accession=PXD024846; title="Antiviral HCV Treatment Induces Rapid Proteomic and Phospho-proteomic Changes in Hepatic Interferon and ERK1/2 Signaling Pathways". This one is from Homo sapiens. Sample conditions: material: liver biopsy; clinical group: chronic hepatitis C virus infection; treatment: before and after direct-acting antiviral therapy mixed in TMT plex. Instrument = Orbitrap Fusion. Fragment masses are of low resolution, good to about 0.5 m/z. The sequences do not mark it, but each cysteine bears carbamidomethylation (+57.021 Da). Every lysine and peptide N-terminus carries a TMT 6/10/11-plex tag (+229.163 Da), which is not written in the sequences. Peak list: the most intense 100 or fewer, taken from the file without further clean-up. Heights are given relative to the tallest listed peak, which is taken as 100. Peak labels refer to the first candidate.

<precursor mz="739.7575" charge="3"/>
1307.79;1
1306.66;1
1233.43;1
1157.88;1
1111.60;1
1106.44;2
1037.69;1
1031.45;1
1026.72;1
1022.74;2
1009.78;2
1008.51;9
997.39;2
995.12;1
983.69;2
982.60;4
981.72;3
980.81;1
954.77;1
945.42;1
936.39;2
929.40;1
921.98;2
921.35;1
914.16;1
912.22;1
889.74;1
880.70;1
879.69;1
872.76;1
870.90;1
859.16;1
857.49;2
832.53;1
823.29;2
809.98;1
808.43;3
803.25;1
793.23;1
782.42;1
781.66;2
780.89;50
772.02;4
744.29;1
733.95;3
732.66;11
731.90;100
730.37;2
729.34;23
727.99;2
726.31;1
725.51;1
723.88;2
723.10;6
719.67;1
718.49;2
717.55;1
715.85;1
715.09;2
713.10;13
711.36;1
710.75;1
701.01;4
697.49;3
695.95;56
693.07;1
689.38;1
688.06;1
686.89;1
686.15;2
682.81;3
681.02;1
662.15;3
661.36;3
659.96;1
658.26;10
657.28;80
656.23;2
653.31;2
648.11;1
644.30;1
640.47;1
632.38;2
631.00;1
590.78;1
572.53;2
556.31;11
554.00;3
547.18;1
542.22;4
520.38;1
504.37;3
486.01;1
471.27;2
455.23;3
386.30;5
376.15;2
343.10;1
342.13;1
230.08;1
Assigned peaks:
y2+	504.37
y4+	729.34
y7++	554.00
y9++	780.89
b3+	542.22
b4+	657.28
b6++	556.31
b8++	661.36
y7-H3PO4+	1008.51
y9-H2O++	772.02
b9-H3PO4++	695.95
b11-H3PO4++	808.43
precursor-H2O+++	733.95
b4+ 13C	658.26
y4+ 13C	730.37
Putative peptide: LQADPKPIS(ph)PQQK
Probability correct: 99%
Runners-up: -
Calculated mass: 2216.2539 Da | Backbone bonds with an ion: 6 of 12 | From protein: Protein cordon-bleu (COBL, O75128) | Position in protein: 807-819 | Species: Homo sapiens | Neutral mass: 2216.251 Da | Stretches of unproven order: L1-A3, P5-K6, P7-I8, P10-Q11, Q12-K13